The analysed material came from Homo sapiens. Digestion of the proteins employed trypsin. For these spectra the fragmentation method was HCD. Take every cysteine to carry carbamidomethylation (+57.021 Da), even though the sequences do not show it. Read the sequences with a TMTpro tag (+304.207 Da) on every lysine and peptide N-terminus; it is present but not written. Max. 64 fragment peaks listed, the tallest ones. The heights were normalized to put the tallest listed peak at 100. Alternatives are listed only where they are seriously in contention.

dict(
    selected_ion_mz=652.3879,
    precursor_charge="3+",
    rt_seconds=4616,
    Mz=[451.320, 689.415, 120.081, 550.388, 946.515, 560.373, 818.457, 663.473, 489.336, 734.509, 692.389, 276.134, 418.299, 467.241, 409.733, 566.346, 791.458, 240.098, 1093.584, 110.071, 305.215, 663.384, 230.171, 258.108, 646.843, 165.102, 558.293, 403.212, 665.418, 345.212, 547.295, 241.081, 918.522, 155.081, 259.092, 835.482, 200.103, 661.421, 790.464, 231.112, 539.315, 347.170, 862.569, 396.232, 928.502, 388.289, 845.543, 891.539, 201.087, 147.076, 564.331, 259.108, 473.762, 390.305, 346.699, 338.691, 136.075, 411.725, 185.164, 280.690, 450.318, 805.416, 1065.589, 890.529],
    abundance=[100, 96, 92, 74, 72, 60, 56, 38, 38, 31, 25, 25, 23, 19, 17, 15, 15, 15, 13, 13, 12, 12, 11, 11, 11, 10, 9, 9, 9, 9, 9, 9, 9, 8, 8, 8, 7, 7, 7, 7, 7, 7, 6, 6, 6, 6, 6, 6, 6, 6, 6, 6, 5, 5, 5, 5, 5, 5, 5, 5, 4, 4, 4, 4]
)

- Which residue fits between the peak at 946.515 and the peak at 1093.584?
  The separation is 147.069, consistent with phenylalanine (F) at residue mass 147.068.

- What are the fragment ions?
  451.320: y1, 550.388: y2, 663.473: y3, 734.509: y4, 862.569: y5, 418.299: b1, 489.336: b2, 560.373: b3, 689.415: b4, 818.457: b5, 946.515: b6, 1093.584: b7, 845.543: y5-NH3, 928.502: b6-H2O, 390.305: a1, 661.421: a4, 790.464: a5, 918.522: a6, 1065.589: a7, 200.103: internal QA, 201.087: internal AE, 240.098: internal EQ-H2O, 241.081: internal EE-H2O, 258.108: internal EQ, 259.092: internal EE, 276.134: internal QF, 347.170: internal FQA, 120.081: Imm-F, 305.215: tag ion

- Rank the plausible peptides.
  LAAEEQFQALVK (near certain)

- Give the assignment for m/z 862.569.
  You are looking at y5 at m/z 862.569, which corresponds to the last 5 residues (QALVK), charge 1+.

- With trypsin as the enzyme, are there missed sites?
  No missed cleavages.

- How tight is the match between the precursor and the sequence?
  Computed m/z 652.3868, giving +1.7 ppm error.